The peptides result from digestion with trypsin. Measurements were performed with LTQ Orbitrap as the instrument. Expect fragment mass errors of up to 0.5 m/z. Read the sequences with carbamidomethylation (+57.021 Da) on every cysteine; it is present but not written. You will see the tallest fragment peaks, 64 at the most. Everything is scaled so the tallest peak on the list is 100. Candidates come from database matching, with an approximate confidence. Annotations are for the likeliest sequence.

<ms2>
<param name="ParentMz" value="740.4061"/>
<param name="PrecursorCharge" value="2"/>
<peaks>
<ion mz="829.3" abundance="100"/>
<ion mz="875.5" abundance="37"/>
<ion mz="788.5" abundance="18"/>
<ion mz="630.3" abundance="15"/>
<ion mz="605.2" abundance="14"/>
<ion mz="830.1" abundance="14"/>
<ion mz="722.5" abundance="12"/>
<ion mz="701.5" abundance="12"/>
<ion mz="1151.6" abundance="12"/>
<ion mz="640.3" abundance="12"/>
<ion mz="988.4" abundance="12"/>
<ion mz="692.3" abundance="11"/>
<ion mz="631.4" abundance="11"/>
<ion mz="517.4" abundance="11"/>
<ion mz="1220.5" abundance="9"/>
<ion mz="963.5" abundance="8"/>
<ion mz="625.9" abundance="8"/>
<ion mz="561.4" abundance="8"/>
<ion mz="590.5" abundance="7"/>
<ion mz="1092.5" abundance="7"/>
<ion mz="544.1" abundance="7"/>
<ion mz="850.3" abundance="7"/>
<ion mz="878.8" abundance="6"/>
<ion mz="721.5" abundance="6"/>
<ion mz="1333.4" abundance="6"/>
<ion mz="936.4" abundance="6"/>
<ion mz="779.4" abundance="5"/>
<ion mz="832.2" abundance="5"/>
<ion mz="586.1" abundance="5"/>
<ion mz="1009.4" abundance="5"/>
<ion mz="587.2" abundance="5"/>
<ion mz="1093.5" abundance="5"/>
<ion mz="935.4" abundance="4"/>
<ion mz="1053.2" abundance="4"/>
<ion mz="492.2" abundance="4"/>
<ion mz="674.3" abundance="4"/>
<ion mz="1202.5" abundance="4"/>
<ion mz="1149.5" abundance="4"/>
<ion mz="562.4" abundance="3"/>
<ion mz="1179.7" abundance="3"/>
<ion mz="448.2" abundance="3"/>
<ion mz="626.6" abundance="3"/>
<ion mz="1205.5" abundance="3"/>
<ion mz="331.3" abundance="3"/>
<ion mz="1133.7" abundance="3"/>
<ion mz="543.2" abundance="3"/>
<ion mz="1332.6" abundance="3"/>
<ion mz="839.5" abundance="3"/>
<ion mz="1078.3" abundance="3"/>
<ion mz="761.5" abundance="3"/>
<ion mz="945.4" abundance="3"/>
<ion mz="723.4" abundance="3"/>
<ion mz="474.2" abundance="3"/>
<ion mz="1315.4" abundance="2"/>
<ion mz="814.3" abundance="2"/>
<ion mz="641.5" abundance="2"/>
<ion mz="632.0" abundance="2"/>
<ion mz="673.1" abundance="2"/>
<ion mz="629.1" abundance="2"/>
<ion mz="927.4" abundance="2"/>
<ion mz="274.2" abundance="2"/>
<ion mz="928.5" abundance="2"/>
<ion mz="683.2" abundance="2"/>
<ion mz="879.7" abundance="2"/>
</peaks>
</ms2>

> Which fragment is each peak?
331.3 -> y3, 517.4 -> y5, 630.3 -> y6, 701.5 -> y7, 788.5 -> y8, 875.5 -> y9, 988.4 -> y10, 1151.6 -> y11, 640.3 -> y12 2+, 492.2 -> b4, 605.2 -> b5, 692.3 -> b6, 779.4 -> b7, 850.3 -> b8, 963.5 -> b9, 1149.5 -> b11, 1220.5 -> b12, 683.2 -> y7-H2O, 1133.7 -> y11-H2O, 474.2 -> b4-H2O, 674.3 -> b6-H2O, 832.2 -> b8-H2O, 945.4 -> b9-H2O, 1202.5 -> b12-H2O, 935.4 -> a9

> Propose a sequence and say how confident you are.
* SLQYLSSAIDAALK - 99%

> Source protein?
Acetyl-CoA carboxylase 1 (ACC1, Q8S6N5), residues 1141 to 1154.

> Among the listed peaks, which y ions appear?
y3, y5, y6, y7, y8, y9, y10, y11 and y12.